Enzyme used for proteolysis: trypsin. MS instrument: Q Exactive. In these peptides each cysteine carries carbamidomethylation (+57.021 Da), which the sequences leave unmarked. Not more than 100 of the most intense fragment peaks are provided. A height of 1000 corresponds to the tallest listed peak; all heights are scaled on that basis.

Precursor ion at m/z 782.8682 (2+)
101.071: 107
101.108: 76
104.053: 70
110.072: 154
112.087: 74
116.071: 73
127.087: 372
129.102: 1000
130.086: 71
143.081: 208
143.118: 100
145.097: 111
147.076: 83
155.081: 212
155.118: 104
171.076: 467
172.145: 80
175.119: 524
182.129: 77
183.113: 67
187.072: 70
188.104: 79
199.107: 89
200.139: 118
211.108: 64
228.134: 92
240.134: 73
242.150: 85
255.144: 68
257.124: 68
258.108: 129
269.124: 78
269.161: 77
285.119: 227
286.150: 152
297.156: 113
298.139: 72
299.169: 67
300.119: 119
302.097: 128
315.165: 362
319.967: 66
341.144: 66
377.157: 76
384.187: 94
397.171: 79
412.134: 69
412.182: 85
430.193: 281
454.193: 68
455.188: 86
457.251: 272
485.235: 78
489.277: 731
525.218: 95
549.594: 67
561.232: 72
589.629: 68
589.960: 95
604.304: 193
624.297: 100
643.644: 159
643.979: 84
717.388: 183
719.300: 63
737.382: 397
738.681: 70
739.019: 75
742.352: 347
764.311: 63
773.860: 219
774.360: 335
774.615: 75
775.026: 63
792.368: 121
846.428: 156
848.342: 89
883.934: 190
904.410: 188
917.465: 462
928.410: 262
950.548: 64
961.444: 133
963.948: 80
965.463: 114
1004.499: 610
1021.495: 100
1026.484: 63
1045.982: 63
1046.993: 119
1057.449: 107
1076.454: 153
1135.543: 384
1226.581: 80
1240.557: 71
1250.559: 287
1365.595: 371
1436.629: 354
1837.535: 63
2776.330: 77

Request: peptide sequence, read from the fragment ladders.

The precursor, m/z 782.8682 with charge state 2+, has neutral mass 1563.722 Da.

We read the y series from the C-terminus, starting from water plus a proton (19.018):
y1 175.119: +156.101 = R
y 489.277: +314.158 = a gap that fits K + W (order open)
y 604.304: +115.027 = D
y 717.388: +113.084 = L/I
y 846.428: +129.040 = E
y 917.465: +71.037 = A
y 1004.499: +87.034 = S
y 1135.543: +131.044 = M
y 1250.559: +115.016 = D
y 1365.595: +115.036 = D
y 1436.629: +71.034 = A
What is left from the last y ion to MH+: 128.10 = K

For the b series, read from the N-terminus and start from a proton (1.007):
b2 200.139: +199.132 = a gap that fits A + K (order open)
b3 315.165: +115.026 = D
b4 430.193: +115.028 = D
b5 561.232: +131.039 = M
b7 719.300: +158.068 = a gap that fits A + S, or G + T (order open)
b8 848.342: +129.042 = E
b10 1076.454: +228.112 = a gap that fits D + L/I, or E + V, or M + P (order open)

Partial sequence: KADDMSAELD{314.158}R. Read L as L or I.

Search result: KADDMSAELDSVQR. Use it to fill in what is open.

Gap 314.158 -> SVQ (314.159)
Total: 1563.720 Da calculated, 1563.722 Da from the precursor.

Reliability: near certain, 99%
Marked peaks: {"y4": 489.277, "y9": 1004.499, "y1": 175.119, "y8": 917.465, "y10": 1135.543, "y12": 1365.595, "b3": 315.165, "y13": 1436.629, "p-NH3++": 774.360, "y11": 1250.559, "b4": 430.193, "p-H2O++": 773.860, "y5": 604.304, "y6": 717.388, "y7": 846.428, "b10": 1076.454, "y2-NH3": 286.150, "int. ADD": 302.097, "b2": 200.139, "b3-H2O": 297.156, "imm. Q": 101.071, "int. VQ": 228.134, "b8": 848.342, "b4-H2O": 412.182, "a2": 172.145, "b2-H2O": 182.129, "a1": 101.108, "imm. R-NH3": 112.087, "b5": 561.232, "b3-NH3": 298.139, "imm. M": 104.053, "int. AD": 187.072, "b2-NH3": 183.113, "b7": 719.300}